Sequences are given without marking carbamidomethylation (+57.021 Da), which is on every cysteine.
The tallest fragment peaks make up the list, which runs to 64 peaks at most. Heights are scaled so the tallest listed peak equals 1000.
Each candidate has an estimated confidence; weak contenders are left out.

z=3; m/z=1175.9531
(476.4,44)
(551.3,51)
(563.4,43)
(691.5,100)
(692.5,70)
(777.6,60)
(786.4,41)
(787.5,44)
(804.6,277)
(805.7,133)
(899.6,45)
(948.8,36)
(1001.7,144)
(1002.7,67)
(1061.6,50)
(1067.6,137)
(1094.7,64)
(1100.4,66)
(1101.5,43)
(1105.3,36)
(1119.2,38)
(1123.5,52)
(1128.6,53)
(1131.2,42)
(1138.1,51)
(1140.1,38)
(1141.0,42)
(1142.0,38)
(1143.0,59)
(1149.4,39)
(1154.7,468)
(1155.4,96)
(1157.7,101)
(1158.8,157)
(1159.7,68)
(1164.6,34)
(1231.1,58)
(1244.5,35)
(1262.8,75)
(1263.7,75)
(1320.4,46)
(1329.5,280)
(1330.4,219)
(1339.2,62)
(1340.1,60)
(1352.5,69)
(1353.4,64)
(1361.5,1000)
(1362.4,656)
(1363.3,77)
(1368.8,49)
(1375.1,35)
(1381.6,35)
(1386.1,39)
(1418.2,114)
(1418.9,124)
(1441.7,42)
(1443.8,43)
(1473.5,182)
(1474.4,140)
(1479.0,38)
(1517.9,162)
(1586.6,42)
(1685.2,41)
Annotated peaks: {"476.4": "y4", "1001.7": "y9", "1157.7": "y11", "1479.0": "y14", "1361.5": "y25^2+", "1517.9": "y28^2+", "1586.6": "y29^2+", "563.4": "b5", "691.5": "b6", "804.6": "b7", "1128.6": "b20^2+", "1473.5": "y27-H2O^2+", "787.5": "b7-NH3", "1418.2": "y26^2+ or b26^2+", "805.7": "b7 isotope", "1002.7": "y9 isotope"}
Candidate peptides:
  LIQHAQIPPEDSEIITN(deam)M(ox)AHLGVPIVTDSTLR, tentative
  LIQHAQIPPEDSEIITNM(ox)AHLGVPIVTDSTLR via the M+1 peak, doubtful

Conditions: Sampled organism(s): Mus musculus. Experimental condition: run type: fraction series; material: brain; extract: whole proteome, in-gel tryptic digest; fraction: 7. Cleaved with trypsin. Instrument: LTQ Orbitrap (fragmentation by CID). Expect fragment mass errors of up to 0.5 m/z.